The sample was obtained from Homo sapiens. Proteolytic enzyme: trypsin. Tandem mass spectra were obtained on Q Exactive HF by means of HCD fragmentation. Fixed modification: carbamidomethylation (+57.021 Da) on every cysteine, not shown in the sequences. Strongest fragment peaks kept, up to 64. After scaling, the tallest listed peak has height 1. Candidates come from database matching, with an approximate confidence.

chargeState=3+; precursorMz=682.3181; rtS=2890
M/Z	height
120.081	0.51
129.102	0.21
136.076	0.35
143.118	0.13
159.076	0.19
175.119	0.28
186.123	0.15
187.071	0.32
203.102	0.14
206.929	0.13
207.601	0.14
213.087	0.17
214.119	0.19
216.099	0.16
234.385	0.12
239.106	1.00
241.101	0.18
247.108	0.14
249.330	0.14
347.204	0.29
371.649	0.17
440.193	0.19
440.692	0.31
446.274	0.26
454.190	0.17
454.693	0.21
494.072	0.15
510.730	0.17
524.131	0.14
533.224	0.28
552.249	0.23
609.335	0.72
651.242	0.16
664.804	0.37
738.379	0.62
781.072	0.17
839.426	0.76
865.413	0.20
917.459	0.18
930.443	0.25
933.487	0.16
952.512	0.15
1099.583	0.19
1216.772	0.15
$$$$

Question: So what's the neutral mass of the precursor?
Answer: In daltons, 2043.932, from (m/z − 1.00728) × 3.

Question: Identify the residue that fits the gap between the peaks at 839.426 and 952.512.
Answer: Gap: 113.086 | Match: leucine or isoleucine (L/I) | Residue mass: 113.084

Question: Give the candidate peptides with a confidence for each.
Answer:
1. ADPDHDHTGFLTEYVATR | 99%

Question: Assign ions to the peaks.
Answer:
120.081  imm. F
136.076  imm. Y
159.076  a2
175.119  y1
187.071  b2
213.087  DP internal
347.204  y3
446.274  y4
609.335  y5
651.242  b6
738.379  y6
839.426  y7
952.512  y8
1099.583  y9

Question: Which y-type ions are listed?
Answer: y1, y3, y4, y5, y6, y7, y8 and y9.

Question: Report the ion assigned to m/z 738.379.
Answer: m/z 738.379 is identified as y6, representing the last 6 residues (EYVATR), charge 1+.

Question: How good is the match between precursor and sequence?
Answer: The mass error is +1.9 ppm, as the calculated m/z is 682.3168.

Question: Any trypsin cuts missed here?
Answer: None were missed.